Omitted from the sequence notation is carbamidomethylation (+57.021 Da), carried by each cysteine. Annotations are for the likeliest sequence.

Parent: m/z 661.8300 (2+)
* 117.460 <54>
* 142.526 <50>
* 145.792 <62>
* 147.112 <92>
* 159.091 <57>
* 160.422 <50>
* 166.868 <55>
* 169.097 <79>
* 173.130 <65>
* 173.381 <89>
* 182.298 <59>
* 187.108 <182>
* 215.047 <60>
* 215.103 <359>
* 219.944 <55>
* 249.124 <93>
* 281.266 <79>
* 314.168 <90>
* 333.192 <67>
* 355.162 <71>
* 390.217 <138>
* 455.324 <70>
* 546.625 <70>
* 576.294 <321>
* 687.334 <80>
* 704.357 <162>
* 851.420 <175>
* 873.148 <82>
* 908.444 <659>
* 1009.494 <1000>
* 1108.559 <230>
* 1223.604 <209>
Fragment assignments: 147.112 y(1) +K | 333.192 y(2) +W | 390.217 y(3) +G | 576.294 y(4) +W | 704.357 y(5) +Q | 851.420 y(6) +F | 908.444 y(7) +G | 1009.494 y(8) +T | 1108.559 y(9) +V | 1223.604 y(10) +D | 215.103 b(2) +VD | 314.168 b(3) +V | 687.334 y(5)-NH3 | 187.108 a(2) | 159.091 immonium W
Match: VDVTGFQWGWK
Posterior probability: 99%
Modifications: none; Chemical formula: C64H87N15O16; Calculated monoisotopic mass: 1321.6455 Da; Precursor mass error: -0.1 ppm; Matched intensity: 77%; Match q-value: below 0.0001; Protein match: Cytochrome c oxidase subunit 2 (ctaC1, A0A0D8FYN9); Taxon: Ferrimicrobium acidiphilum; Measured neutral mass: 1321.645 Da

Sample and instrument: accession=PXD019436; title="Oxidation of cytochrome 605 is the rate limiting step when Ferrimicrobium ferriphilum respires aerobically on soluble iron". Source species: Ferrimicrobium acidiphilum DSM 19497. Conditions of this sample: strain: DSM 19497; material: cells. Proteolysis: trypsin. MS2 spectra: HCD, acquired on Orbitrap Fusion.